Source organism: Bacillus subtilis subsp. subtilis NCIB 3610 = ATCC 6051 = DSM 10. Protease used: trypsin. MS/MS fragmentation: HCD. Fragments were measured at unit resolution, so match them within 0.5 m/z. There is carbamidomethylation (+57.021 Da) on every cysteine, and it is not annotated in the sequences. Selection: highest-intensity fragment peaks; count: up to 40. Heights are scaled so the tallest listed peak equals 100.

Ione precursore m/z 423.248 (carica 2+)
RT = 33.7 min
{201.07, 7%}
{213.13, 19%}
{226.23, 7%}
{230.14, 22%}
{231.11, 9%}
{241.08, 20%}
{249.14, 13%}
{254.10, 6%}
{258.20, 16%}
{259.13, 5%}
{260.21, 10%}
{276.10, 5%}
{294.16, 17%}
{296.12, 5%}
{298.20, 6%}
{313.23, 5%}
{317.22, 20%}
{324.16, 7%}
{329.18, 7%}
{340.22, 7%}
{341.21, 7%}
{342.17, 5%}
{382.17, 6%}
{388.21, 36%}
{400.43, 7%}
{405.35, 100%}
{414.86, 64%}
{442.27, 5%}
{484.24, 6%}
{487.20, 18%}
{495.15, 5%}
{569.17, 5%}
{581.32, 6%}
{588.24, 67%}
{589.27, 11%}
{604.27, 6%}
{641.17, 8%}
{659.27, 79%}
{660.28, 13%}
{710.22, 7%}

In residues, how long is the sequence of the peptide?
A total of 8 residues.

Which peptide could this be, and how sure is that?
WATVAGLK (0.99)

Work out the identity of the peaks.
230.14: a2; 258.20: b2; 260.21: y2; 317.22: y3; 341.21: b3-H2O; 388.21: y4; 487.20: y5; 588.24: y6; 589.27: y6+i; 659.27: y7; 660.28: y7+i